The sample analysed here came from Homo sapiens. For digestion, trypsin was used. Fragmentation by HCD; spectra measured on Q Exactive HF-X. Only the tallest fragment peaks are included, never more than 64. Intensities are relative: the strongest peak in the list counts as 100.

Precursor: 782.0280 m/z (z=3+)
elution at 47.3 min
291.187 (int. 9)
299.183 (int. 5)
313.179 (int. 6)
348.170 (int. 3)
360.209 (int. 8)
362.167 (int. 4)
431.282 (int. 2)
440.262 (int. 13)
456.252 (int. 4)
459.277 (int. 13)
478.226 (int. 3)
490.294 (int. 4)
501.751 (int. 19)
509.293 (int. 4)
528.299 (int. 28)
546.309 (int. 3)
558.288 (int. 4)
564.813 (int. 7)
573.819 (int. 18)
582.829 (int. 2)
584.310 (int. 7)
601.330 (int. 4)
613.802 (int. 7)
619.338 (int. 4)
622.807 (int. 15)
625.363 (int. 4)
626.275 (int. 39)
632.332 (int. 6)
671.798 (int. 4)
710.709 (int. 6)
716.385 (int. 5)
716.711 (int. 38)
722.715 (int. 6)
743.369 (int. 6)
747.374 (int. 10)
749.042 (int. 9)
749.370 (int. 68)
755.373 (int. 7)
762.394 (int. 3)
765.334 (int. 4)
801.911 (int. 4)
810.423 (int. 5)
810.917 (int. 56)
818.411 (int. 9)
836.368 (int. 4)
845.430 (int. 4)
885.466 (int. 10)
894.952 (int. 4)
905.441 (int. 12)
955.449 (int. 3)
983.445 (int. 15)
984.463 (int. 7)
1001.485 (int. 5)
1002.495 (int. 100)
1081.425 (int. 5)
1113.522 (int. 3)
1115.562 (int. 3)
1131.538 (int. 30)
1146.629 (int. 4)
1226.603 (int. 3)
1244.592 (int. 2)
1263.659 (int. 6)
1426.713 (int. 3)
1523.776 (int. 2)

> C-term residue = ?
Arginine, written R.

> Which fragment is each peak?
456.252 -> y4 | 584.310 -> y5 +Q | 747.374 -> y6 +Y | 818.411 -> y7 +A | 905.441 -> y8 +S | 1002.495 -> y9 +P | 501.751 -> y9^2 | 1131.538 -> y10 +E | 1263.659 -> y11 +K[Label:2H(4)] | 632.332 -> y11^2 | 1426.713 -> y12 +Y | 1523.776 -> y13 +P | 762.394 -> y13^2 | 810.917 -> y14^2 +P | 291.187 -> b2 +R[Label:13C(6)]Q | 1081.425 -> b8 | 671.798 -> b10^2 +K[Label:2H(4)]E | 1113.522 -> y10-18 | 801.911 -> y14-18^2 | 845.430 -> y15-98^2 | 360.209 -> b3-98 | 459.277 -> b4-98 | 626.275 -> b5-98 | 362.167 -> b6-98^2 | 983.445 -> b8-98 | 1115.562 -> b9-98 | 558.288 -> b9-98^2 | 622.807 -> b10-98^2 | 749.370 -> precursor-98^3 | 490.294 -> int. PPYK[Label:2H(4)] | 619.338 -> int. PPYK[Label:2H(4)]E

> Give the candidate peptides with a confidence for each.
R[Label:13C(6)]QS[Phospho]VS[Phospho]PPYK[Label:2H(4)]EPSAYQSSTR[Label:13C(6)]
Confidence in the match: 99%